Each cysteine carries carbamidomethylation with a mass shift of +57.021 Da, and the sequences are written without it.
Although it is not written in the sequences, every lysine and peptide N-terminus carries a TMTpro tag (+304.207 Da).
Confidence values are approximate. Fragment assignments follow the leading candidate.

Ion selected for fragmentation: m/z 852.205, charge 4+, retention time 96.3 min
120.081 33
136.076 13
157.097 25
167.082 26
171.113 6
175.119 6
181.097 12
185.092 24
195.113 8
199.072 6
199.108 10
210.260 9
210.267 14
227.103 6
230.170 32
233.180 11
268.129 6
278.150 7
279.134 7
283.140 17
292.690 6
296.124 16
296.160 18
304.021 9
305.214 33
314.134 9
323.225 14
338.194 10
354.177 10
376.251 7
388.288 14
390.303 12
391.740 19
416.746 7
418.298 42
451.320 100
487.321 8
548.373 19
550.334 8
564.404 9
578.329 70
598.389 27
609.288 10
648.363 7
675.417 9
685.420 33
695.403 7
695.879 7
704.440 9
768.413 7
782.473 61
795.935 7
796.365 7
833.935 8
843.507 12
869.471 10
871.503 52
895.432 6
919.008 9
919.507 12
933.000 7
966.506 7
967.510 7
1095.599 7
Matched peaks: 451.320 y1, 598.389 y2, 685.420 y3, 782.473 y4, 391.740 y4²⁺, 1095.599 y7, 695.879 y10²⁺, 418.298 b1, 578.329 b2, 871.503 b5, 390.303 a1, 550.334 a2, 843.507 a5, 157.097 int. SP-CO, 167.082 int. SP-H2O, 171.113 int. PT-CO, 181.097 int. PT-H2O, 185.092 int. SP, 195.113 int. PP, 199.108 int. PT, 227.103 int. EP, 278.150 int. PPT-H2O, 283.140 int. PGQ, 296.124 int. PSE-H2O, 296.160 int. PPT, 314.134 int. PSE, 354.177 int. PGQA, 609.288 int. PPTPSE, 120.081 imm. F, 305.214 whole tag
Proposed peptide: LCPPVPGQALM(+15.99)DMVVSPPTPSEPSFK
P(correct): 45%
Could also be: LCPPVPGQALMDM(+15.99)VVSPPTPSEPSFK (45%)
Protein: Alanine aminotransferase 1 (Gpt, P25409)
Protein positions: 348-373
Organism: Rattus norvegicus

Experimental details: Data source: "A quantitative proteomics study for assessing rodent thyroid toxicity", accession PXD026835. Material from Rattus norvegicus was analysed. The sample: strain: Wistar (RjHan:WI), male; material: liver; fraction: 1. Proteolytic enzyme: trypsin. Spectra from Q Exactive HF, fragmentation method HCD.